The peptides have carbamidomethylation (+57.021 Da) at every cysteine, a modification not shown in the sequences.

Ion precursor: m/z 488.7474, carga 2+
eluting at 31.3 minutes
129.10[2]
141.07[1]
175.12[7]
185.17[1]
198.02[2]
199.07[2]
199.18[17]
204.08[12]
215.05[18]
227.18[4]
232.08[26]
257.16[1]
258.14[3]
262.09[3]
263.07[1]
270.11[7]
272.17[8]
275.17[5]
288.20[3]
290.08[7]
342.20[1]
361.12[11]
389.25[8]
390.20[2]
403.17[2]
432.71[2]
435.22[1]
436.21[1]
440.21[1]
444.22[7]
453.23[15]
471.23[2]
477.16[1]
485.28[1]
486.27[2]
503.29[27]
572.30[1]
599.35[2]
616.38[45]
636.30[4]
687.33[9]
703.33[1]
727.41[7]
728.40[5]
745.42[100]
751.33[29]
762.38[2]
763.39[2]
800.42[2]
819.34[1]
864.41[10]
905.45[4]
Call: ACELNTLR
Estimated confidence: 0.65
Other contenders: ACEINTLR (confidence 0.35)
Precursor neutral mass: 975.480 Da
Fragment assignments for the first candidate: y1 = 175.12; a2 = 204.08; b2 = 232.08; CE-28 internal = 262.09; y2 = 288.20; CE internal = 290.08; b3 = 361.12; y3 = 389.25; CEL internal = 403.17; y7-18^2+ = 444.22; y7^2+ = 453.23; y4-18 = 485.28; y4-17 = 486.27; y4 = 503.29; y5-17 = 599.35; y5 = 616.38; y6-18 = 727.41; y6-17 = 728.40; y6 = 745.42; y7 = 905.45
Probably co-isolated: LLDM(ox)VDQK [z=2] - b2 = 227.18; y2 = 275.17; b3 = 342.20; y3 = 390.20; y5 = 636.30; b6 = 703.33; y6 = 751.33; y7 = 864.41

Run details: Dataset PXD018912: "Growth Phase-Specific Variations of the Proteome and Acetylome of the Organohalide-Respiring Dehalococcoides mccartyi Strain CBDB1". The sample is from Dehalococcoides mccartyi CBDB1. Experimental condition: strain: CBDB1; material: cells; medium: carbonate-buffered synthetic medium with acetate, hydrogen and 1,2,3-trichlorobenzene. The protease here was trypsin.